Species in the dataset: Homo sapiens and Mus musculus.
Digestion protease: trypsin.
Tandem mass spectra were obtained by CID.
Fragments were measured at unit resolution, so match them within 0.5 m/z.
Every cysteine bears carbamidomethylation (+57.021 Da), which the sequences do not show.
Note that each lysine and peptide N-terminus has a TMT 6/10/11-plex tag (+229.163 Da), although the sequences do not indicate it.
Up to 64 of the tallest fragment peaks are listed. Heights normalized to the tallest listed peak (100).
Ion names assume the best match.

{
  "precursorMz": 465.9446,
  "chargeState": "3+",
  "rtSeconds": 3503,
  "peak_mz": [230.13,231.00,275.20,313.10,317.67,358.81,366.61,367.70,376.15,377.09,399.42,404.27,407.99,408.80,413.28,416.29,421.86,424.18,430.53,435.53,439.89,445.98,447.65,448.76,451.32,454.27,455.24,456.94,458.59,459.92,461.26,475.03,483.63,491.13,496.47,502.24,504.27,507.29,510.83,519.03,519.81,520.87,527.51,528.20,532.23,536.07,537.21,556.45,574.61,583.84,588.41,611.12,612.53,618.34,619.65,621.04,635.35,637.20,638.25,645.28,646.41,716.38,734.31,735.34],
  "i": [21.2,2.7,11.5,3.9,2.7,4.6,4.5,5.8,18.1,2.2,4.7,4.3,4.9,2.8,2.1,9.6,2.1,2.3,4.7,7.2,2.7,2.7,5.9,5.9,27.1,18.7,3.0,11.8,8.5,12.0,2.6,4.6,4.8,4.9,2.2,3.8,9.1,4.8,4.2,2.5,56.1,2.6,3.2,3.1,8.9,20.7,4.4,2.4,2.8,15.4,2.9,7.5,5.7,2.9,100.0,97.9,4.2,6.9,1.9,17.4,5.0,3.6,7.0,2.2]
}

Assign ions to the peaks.
376.15 -> y1+ +K, 536.07 -> y2+ +C, 637.20 -> y3+ +T, 734.31 -> y4+ +P, 275.20 -> b2++ +YR, 532.23 -> b2-NH3+, 645.28 -> b3-NH3+, 459.92 -> parent-H2O+++, 377.09 -> y1+ isotope, 537.21 -> y2+ isotope, 638.25 -> y3+ isotope, 646.41 -> b3-NH3+ isotope, 735.34 -> y4+ isotope

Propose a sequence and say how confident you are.
YRLPTCK
Certainty: very high, 99%

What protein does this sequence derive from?
SEC23-interacting protein (Sec23ip, Q6NZC7, Mus musculus), residues 807 to 813.

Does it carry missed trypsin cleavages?
1 in total, after R2.

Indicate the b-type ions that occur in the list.
b2.